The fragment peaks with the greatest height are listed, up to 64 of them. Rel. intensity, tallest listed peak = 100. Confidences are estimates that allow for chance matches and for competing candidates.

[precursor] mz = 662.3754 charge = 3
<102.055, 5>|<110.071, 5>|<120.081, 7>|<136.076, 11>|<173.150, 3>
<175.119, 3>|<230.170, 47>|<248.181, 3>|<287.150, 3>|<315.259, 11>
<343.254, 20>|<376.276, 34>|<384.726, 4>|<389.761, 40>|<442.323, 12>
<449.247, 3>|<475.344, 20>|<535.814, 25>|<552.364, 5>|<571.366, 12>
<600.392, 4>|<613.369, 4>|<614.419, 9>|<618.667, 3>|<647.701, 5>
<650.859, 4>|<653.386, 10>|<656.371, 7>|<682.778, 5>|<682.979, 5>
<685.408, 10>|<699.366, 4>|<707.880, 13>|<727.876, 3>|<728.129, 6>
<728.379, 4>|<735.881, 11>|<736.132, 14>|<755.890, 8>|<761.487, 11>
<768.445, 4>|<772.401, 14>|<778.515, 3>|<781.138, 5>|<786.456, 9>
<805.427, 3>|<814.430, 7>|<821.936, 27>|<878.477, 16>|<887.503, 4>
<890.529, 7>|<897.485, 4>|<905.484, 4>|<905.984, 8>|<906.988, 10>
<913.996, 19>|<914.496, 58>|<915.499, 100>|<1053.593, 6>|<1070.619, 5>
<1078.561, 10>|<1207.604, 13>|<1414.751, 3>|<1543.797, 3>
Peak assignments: 376.276 y1 +K[+229.1629]; 475.344 y2 +V; 778.515 y4 +FR; 389.761 y4(2+); 1070.619 y6 +YE; 535.814 y6(2+); 650.859 y8(2+) +TE; 1414.751 y9 +N; 707.880 y9(2+); 1543.797 y10 +E; 772.401 y10(2+); 821.936 y11(2+) +V; 343.254 b1 +[+229.1629]-L; 442.323 b2 +V; 571.366 b3 +E; 685.408 b4 +N; 786.456 b5 +T; 915.499 b6 +E; 1078.561 b7 +Y; 1207.604 b8 +E; 755.890 b10(2+) +FR; 805.427 b11(2+) +V; 614.419 y3-NH3; 761.487 y4-NH3; 890.529 y5-NH3; 1053.593 y6-NH3; 699.366 y9-NH3(2+); 768.445 b5-H2O; 897.485 b6-H2O; 315.259 a1; 887.503 a6; 656.371 precursor-H2O(3+); 102.055 imm E; 120.081 imm F; 136.076 imm Y; 230.170 cleaved tag
First choice: [+229.1629]-LVENTEYEFRVK[+229.1629]
Assignment confidence: very high
Modifications: a TMT 6/10/11-plex tag on the N-terminus and a TMT 6/10/11-plex tag on K12
Formula: C85[13C]8H147N19[15N]2O26
Mass error: +0.4 ppm
Protein: Titin (Ttn, A2ASS6)
Position in protein: 30397-30408
Taxon: Mus musculus

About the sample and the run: The sample was obtained from Mus musculus. Sample details: strain: C57BL/6J; material: quadriceps muscle; extract: TiO2 phosphopeptide enrichment (acetyl-lysine flow-through); sex: male; mixed groups: young, aged, aged + Corylin, pooled reference. The protein sample was treated with trypsin for digestion. Acquired on Orbitrap Fusion Lumos.